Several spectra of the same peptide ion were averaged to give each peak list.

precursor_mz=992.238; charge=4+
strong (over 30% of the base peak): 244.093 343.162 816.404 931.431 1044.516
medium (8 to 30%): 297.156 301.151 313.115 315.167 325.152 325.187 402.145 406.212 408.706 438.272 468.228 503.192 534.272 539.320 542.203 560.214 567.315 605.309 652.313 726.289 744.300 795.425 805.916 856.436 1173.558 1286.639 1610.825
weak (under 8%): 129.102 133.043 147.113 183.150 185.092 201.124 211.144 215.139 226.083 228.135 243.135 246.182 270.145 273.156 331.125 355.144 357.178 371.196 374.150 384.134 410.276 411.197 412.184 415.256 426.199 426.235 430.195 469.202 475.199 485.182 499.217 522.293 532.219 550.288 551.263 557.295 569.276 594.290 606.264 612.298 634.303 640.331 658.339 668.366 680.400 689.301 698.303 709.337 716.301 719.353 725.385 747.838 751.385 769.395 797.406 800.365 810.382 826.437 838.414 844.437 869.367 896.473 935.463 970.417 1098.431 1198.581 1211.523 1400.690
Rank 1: [Acetyl]-SGGVC[Carbamidomethyl]GPSPPC[Carbamidomethyl]ITTVSVNESLLTPLNLEIDPNAQC[Carbamidomethyl]VK (confident, 99%)
Calculated mass: 3964.9220 Da | Cleavages seen: 21 of 36 | Order taken from the database: S1-G3, P7-S8, P9-C11, T13-L22, P24-L25
Ion assignments:
  147.113 y1
  246.182 y2
  406.212 y3
  534.272 y4
  605.309 y5
  719.353 y6
  816.404 y7
  408.706 y7^2+
  931.431 y8
  1044.516 y9
  1173.558 y10
  1286.639 y11
  1400.690 y12
  1610.825 y14
  805.916 y14^2+
  856.436 y15^2+
  244.093 b3
  343.162 b4
  503.192 b5
  560.214 b6
  744.300 b8
  1098.431 b11
  1211.523 b12
  129.102 y1-H2O
  797.406 y14-NH3^2+
  226.083 b3-H2O
  325.152 b4-H2O
  485.182 b5-H2O
  542.203 b6-H2O
  726.289 b8-H2O
  315.167 a4
  475.199 a5
  532.219 a6
  716.301 a8
  183.150 internal PL-CO
  185.092 internal PS
  201.124 internal TV
  211.144 internal PL
  215.139 internal IT
  228.135 internal LN
  243.135 internal LE
  301.151 internal SVN
  313.115 internal NES-H2O
  325.187 internal PLN
  331.125 internal NES
  355.144 internal PPC[Carbamidomethyl]
  357.178 internal NLE
  374.150 internal GGVC[Carbamidomethyl]
  402.145 internal C[Carbamidomethyl]GPS
  411.197 internal PNAQ
  415.256 internal ITTV
  426.235 internal TPLN
  430.195 internal SVNE
  438.272 internal PLNL
  468.228 internal PPC[Carbamidomethyl]I
  567.315 internal PLNLE
  569.276 internal PPC[Carbamidomethyl]IT
  652.313 internal PSPPC[Carbamidomethyl]I
  680.400 internal PLNLEI
  133.043 immonium C(cam)

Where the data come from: Organism(s): Homo sapiens. The method of fragmentation was HCD.